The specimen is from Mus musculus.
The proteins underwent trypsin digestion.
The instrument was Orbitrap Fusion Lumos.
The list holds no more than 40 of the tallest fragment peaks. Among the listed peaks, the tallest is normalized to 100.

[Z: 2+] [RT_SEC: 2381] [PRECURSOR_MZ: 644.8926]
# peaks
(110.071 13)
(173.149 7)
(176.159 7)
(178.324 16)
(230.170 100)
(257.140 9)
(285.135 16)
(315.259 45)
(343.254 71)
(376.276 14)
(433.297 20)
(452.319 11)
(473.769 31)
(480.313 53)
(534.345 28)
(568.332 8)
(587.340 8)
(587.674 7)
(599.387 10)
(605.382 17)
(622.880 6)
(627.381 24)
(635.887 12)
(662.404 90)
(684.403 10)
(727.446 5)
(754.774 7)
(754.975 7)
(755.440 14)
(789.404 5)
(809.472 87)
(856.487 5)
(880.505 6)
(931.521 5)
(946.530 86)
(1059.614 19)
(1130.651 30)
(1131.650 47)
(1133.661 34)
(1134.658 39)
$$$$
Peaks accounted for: 110.07 [imm(H)]; 230.17 [cleaved tag]; 257.14 [int HF-28]; 285.14 [int HF]; 315.26 [a1]; 343.25 [b1]; 376.28 [y1]; 433.30 [y2]; 452.32 [a2]; 473.77 [y7^2+]; 480.31 [b2]; 534.35 [y3]; 599.39 [a3]; 605.38 [y4]; 627.38 [b3]; 635.89 [parent-18^2+]; 662.40 [y5]; 684.40 [b4]; 727.45 [a5]; 755.44 [b5]; 809.47 [y6]; 856.49 [b6]; 946.53 [y7]
Peptide matches:
#1 (tmt)-IHFGATGK(tmt)	confident
Modifications: a TMT 6/10/11-plex tag on the N-terminus and a TMT 6/10/11-plex tag on K8; Theoretical neutral mass: 1287.7705 Da; Intensity explained: 75%; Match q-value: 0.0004; Precursor neutral mass: 1287.771 Da